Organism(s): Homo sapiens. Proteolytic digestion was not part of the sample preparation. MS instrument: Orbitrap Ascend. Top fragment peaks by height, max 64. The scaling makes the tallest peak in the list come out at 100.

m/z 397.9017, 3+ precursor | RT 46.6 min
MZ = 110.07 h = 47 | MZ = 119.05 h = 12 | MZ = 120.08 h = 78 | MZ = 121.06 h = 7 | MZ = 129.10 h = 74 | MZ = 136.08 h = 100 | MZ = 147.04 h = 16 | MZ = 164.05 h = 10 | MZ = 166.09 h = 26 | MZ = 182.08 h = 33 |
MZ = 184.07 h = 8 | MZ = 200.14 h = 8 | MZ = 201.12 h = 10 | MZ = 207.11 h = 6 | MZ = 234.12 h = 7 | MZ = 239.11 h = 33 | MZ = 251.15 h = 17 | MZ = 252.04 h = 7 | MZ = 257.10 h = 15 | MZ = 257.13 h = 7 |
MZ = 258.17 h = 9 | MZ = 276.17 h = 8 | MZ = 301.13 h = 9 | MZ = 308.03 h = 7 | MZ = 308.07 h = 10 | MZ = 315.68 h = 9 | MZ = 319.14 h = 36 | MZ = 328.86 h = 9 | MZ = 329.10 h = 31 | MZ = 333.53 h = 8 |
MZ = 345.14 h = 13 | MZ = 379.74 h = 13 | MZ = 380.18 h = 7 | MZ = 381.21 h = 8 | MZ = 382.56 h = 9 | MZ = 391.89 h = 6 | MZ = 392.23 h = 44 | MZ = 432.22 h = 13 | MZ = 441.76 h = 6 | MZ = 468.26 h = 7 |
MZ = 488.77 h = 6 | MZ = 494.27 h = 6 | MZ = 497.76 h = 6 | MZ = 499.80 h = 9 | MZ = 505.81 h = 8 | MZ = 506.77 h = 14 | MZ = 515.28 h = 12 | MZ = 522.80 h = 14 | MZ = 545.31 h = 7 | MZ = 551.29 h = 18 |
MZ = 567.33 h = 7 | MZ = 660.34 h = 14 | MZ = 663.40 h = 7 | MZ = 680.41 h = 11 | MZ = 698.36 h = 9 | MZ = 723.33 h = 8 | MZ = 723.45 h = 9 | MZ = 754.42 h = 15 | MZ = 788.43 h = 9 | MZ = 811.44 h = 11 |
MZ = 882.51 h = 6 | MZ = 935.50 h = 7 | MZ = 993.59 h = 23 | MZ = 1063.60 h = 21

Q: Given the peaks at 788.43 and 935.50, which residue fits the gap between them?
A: The spacing of 147.07 matches phenylalanine (F), whose residue mass is 147.07.

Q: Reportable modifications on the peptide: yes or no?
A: No, none to report.

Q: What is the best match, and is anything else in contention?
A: KKFKDIIHY
Match confidence: 0.99

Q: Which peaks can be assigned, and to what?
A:
  182.08 y(1)
  319.14 y(2)
  432.22 y(3)
  545.31 y(4)
  660.34 y(5)
  788.43 y(6)
  935.50 y(7)
  468.26 y(7) 2+
  1063.60 y(8)
  129.10 b(2) 2+
  505.81 b(8) 2+
  301.13 y(2)-H2O
  258.17 b(4)-NH3 2+
  315.68 b(5)-NH3 2+
  993.59 b(8)-NH3
  392.23 parent-NH3 3+
  251.15 int. IH
  276.17 int. KF
  110.07 imm H
  120.08 imm F
  136.08 imm Y

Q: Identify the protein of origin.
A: Nucleolar protein 8 (NOL8, Q76FK4), residues 939 to 947.